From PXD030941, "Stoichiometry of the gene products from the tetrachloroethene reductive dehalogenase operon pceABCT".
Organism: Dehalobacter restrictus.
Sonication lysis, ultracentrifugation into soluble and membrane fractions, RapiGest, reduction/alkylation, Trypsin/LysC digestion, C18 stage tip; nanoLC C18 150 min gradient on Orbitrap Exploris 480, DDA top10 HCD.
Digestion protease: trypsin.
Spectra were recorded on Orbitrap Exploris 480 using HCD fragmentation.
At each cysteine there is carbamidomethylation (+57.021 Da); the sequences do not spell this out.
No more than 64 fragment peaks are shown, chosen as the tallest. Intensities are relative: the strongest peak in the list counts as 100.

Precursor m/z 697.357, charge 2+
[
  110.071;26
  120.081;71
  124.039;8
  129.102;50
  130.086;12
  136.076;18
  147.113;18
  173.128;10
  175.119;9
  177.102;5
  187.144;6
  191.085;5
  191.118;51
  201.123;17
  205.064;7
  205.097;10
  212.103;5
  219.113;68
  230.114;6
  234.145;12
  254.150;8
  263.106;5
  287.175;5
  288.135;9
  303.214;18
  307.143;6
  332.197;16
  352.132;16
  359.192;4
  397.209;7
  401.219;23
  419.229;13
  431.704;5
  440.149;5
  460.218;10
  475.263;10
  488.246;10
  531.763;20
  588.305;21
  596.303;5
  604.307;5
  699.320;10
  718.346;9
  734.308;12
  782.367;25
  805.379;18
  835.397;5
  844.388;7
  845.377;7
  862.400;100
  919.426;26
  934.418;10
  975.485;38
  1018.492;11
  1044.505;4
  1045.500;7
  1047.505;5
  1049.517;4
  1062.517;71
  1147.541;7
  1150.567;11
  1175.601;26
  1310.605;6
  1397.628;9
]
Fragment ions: [(120.08, "imm F"), (129.10, "y1-H2O"), (130.09, "y1-NH3"), (147.11, "y1"), (173.13, "int LS-CO"), (191.12, "a2"), (201.12, "int LS"), (219.11, "b2"), (303.21, "y2"), (332.20, "b3"), (401.22, "b4-H2O"), (419.23, "b4"), (431.70, "y8++"), (475.26, "y4"), (488.25, "y9++"), (531.76, "y10++"), (588.31, "y11++"), (604.31, "y5"), (718.35, "y6"), (805.38, "y7"), (844.39, "y8-H2O"), (845.38, "y8-NH3"), (862.40, "y8"), (975.49, "y9"), (1044.51, "y10-H2O"), (1062.52, "y10"), (1175.60, "y11")]
Top hit: AFLSLGSNEGDRK
Conf.: firm
Chemical formula: C59H96N18O21; Calculated mass: 1392.6997 Da; Matched intensity: 67%; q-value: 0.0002; From protein: 2-amino-4-hydroxy-6-hydroxymethyldihydropteridine diphosphokinase (folK, A0A857DGN1); Position in protein: 3-15; Order not fixed by the main ion series: A1-F2, G10-D11